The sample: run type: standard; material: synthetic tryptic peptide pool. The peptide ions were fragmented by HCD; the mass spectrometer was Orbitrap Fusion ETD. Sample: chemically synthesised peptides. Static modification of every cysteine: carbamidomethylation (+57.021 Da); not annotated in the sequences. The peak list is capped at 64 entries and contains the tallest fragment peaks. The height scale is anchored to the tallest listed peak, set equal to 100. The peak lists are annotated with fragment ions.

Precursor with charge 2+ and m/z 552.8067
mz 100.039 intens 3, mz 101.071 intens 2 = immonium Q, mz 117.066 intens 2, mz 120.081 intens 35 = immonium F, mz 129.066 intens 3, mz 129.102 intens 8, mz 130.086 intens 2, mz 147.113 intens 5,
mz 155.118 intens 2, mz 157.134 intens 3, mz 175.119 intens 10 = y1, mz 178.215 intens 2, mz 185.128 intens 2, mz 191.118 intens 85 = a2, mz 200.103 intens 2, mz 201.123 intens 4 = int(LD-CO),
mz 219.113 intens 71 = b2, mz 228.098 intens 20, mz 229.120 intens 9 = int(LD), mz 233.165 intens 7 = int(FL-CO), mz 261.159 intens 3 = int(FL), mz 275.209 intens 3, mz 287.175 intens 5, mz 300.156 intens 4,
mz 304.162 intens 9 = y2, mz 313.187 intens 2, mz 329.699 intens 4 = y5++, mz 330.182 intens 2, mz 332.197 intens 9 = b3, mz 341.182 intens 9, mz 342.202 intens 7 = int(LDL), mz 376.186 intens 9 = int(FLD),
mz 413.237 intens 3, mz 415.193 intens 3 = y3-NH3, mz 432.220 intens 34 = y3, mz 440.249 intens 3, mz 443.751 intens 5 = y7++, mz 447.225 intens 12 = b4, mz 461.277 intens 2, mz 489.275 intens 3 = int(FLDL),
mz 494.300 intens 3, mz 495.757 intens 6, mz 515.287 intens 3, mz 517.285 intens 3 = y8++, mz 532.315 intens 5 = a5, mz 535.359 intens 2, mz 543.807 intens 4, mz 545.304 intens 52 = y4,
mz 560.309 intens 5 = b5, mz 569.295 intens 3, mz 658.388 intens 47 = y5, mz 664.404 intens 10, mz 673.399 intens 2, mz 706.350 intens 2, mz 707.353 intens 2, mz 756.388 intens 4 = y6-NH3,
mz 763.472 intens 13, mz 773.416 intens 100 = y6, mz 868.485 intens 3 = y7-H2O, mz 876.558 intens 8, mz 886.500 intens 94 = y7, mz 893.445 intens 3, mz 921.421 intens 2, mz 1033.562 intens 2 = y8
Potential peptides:
  AFLDLLQER - almost certain
Mods: none
Elemental formula: C50H81N13O15
Error: +1.2 ppm
Bond coverage: 8 of 8
Measured neutral mass: 1103.599 Da
Residues whose order the peaks leave open: none